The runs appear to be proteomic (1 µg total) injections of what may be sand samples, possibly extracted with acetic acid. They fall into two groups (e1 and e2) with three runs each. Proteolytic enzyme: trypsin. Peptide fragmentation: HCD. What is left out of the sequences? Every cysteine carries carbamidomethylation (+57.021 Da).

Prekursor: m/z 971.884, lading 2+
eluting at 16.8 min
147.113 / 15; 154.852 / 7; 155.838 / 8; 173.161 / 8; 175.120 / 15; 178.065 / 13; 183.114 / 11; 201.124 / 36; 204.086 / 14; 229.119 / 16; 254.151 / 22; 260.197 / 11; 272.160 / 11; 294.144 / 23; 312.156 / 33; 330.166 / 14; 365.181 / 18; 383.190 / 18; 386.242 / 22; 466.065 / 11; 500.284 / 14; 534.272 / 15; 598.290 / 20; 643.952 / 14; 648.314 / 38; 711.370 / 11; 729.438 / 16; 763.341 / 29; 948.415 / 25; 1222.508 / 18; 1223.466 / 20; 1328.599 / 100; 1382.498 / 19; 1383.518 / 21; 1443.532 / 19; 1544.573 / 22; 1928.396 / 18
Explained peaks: 147.113 y1 +K; 260.197 y2 +L; 534.272 y4 +CN; 648.314 y5 +N; 763.341 y6 +D; 948.415 y8 +NA; 1222.508 y10 +CN; 229.119 b2 +EV; 330.166 b3 +T; 312.156 b3-H2O; 383.190 b4-H2O; 201.124 a2; 254.151 internal-VTA-H2O; 272.160 internal-VTA
Top candidate: EVTACCCNNADNCNLK
Confidence: secure, 99%
Formula: C72H119N25O30S4 | Calculated monoisotopic mass: 1941.7438 Da | Matched intensity: 40% | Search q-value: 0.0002